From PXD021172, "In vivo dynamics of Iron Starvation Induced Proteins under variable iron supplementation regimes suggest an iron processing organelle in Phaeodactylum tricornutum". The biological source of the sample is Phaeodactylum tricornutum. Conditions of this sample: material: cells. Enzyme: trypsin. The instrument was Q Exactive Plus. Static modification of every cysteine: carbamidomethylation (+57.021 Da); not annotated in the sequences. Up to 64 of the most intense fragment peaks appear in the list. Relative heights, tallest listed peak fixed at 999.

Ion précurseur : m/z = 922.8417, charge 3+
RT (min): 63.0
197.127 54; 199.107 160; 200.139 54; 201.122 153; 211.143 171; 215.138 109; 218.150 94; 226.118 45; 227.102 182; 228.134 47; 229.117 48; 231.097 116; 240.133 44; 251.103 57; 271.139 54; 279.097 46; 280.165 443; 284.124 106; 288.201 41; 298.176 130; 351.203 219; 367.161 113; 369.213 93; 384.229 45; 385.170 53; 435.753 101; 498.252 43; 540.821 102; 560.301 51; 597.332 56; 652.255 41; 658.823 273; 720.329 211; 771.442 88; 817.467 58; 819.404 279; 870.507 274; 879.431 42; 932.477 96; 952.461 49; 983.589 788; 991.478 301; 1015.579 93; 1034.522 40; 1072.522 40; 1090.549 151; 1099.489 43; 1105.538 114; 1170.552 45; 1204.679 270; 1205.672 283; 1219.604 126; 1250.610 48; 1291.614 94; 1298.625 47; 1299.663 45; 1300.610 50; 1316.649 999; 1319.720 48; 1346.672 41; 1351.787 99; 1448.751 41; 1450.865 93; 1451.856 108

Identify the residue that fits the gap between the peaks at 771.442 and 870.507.
Gap: 99.065 | Match: valine (V) | Residue mass: 99.068

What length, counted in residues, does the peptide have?
Residue count: 27.

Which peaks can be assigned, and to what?
y2: 218.150
y5: 560.301
y6: 720.329
y7: 819.404
y8: 932.477
y10: 1090.549
y11: 1219.604
y12: 1316.649
y12(2+): 658.823
y26(2+): 1319.720
b2: 200.139
b8: 771.442
b9: 870.507
b9(2+): 435.753
b10: 983.589
b11(2+): 540.821
b14: 1351.787
b15: 1450.865
y2-17: 201.122
y12-18: 1298.625
b21-17(2+): 1015.579
int. VP: 197.127
int. PE-28: 199.107
int. LP: 211.143
int. LT: 215.138
int. PE: 227.102
int. VE: 229.117
int. VGN: 271.139
int. PLS-18: 280.165
int. PEG: 284.124
int. PLS: 298.176
int. PLSA: 369.213
int. PEGT: 385.170
int. PEGTI: 498.252
b15 13C: 1451.856

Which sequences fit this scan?
  KASLTVGNVLPLSAVPEGTIVCNVEAK [0.99]

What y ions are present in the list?
y2, y5, y6, y7, y8, y10, y11, y12 and y26.